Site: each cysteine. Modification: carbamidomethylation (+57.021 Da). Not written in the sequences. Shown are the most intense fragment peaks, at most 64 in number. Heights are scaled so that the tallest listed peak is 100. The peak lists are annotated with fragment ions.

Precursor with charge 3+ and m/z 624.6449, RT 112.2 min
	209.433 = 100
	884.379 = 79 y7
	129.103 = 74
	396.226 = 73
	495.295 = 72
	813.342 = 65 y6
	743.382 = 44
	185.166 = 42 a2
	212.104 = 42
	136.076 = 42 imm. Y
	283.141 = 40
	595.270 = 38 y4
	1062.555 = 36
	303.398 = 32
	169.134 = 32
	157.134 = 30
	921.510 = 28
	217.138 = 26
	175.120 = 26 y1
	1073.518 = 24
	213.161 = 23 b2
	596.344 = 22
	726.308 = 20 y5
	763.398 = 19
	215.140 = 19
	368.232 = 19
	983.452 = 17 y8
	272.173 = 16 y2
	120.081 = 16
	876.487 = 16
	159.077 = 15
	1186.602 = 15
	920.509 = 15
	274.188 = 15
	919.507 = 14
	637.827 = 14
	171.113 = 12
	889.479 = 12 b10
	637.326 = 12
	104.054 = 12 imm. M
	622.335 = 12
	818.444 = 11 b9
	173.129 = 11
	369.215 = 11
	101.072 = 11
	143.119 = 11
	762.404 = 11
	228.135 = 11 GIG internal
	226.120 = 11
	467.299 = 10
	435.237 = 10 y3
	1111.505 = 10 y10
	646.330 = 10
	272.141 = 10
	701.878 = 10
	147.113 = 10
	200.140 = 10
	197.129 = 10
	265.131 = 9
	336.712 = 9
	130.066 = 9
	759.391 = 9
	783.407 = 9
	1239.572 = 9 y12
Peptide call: VLYSGIGAGAVASMCYPR
How sure: very high
PTMs: only the fixed ones
Calculated mass: 1870.9070 Da
Backbone bonds with an ion: 12 of 17
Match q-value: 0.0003
Residues the ladder does not order: V1-L2, Y3-I6, G7-A8

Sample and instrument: Species of origin: Drosophila melanogaster. Proteins were subjected to digestion with trypsin. Fragmentation was carried out by HCD.